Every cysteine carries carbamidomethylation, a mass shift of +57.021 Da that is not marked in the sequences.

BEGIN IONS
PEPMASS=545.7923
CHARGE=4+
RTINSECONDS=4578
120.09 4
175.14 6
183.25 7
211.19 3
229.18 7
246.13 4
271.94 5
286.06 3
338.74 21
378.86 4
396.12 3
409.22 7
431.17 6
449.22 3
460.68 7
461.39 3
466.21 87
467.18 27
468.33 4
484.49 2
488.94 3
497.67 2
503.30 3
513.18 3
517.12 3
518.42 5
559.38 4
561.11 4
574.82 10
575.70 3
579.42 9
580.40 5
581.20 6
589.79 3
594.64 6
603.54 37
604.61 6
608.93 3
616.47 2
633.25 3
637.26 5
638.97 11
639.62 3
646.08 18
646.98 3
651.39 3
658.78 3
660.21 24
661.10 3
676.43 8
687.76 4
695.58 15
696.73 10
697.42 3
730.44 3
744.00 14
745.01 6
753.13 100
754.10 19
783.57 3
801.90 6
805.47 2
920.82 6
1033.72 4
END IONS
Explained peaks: 175.14 is y1+ | 246.13 is y2+ | 409.22 is y3+ | 466.21 is y4+ | 579.42 is y5+ | 676.43 is y6+ | 338.74 is y6++ | 783.57 is b7+ | 1033.72 is b9+ | 603.54 is b11++ | 660.21 is b12++ | 695.58 is b13++ | 753.13 is b14++ | 449.22 is y4-NH3+ | 211.19 is b2-H2O+ | 744.00 is b14-H2O++ | 467.18 is y4+ isotope
Candidate: IDGLRIDHIDGLADPLGYAR, probability 0.99
Mods: none | Theoretical neutral mass: 2179.1386 Da | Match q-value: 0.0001 | Observed mass: 2179.140 Da | Order taken from the database: I1-D7, H8-I9, D10-G11

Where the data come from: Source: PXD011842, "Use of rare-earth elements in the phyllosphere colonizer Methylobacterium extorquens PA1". Source organism: Methylorubrum extorquens PA1. Sample details: strain: PA1; material: bacterial cells. For digestion, trypsin was used. Spectra were recorded on Orbitrap Fusion using HCD fragmentation. Expect fragment mass errors of up to 0.5 m/z.